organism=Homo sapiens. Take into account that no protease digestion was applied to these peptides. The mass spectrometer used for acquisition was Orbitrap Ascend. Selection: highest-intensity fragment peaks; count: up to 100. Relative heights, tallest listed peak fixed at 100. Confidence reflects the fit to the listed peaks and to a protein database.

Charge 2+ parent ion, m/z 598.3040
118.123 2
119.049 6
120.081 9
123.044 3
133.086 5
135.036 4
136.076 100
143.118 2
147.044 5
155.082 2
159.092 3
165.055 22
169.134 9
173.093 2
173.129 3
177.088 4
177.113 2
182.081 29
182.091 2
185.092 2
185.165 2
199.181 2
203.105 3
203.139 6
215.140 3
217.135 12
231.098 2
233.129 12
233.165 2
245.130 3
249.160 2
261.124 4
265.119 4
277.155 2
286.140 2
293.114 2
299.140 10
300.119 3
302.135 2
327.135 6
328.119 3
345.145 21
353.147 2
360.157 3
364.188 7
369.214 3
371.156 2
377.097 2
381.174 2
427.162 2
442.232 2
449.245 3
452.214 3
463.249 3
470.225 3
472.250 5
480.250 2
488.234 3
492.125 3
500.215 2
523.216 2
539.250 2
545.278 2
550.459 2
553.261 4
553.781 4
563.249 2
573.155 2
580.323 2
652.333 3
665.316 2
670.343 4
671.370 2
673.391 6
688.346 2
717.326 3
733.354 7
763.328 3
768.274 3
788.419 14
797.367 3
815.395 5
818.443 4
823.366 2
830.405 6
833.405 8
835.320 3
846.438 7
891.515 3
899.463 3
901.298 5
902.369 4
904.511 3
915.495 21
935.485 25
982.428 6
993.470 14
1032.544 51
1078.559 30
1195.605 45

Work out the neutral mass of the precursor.
1194.593 Da, where the mass equals 2 times (m/z − 1.00728).

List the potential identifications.
* YPFDGKDGLLA 99%

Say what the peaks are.
- 120.081: immonium F
- 136.076: immonium Y
- 203.139: y2
- 233.129: a2
- 261.124: b2
- 286.140: internal DGL
- 360.157: internal PFD
- 488.234: b9-H2O^2
- 523.216: b4
- 553.781: b10^2
- 673.391: y7
- 788.419: y8
- 823.366: b7
- 935.485: y9
- 993.470: b9
- 1032.544: y10
- 1195.605: prec

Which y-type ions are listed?
y2, y7, y8, y9 and y10.

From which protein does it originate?
72 kDa type IV collagenase (MMP2, P08253), residues 182 to 192; it is shared, with other genes numbering 1.

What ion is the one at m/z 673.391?
m/z 673.391 represents y7, namely the last 7 residues (GKDGLLA), charge 1+.